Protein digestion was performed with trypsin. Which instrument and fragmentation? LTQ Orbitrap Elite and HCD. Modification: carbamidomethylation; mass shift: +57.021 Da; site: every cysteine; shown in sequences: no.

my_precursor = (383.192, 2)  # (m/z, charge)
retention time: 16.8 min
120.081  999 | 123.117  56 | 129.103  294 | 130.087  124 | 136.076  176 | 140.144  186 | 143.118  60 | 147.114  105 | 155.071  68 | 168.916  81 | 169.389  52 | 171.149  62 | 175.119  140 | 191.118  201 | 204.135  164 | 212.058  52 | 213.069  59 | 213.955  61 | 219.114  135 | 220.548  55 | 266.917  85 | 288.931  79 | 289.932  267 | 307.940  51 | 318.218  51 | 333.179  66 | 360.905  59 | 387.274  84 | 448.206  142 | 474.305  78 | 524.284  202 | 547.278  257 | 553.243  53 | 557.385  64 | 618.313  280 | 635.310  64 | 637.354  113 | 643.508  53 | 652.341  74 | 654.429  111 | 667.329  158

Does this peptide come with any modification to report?
Yes, list deamidation on Q5.

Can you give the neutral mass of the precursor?
By the relation M = (m/z − 1.00728) × 2, M is 764.369 Da.

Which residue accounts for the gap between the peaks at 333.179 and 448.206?
Difference 115.027, in line with aspartate (D) (residue mass 115.027).

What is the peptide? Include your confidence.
{"FAVDQ(+0.98)GK": "99%"}

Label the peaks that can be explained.
120.081  F immonium
129.103  y1-H2O
618.313  y6
547.278  y5
191.118  a2
204.135  y2
448.206  y4
219.114  b2
130.087  y1-NH3
147.114  y1
333.179  y3

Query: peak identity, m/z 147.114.
The signal at m/z 147.114 corresponds to y1, namely the last residue (K), charge 1+.

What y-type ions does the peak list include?
y1, y2, y3, y4, y5 and y6.

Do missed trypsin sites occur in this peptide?
None were missed.

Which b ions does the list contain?
b2.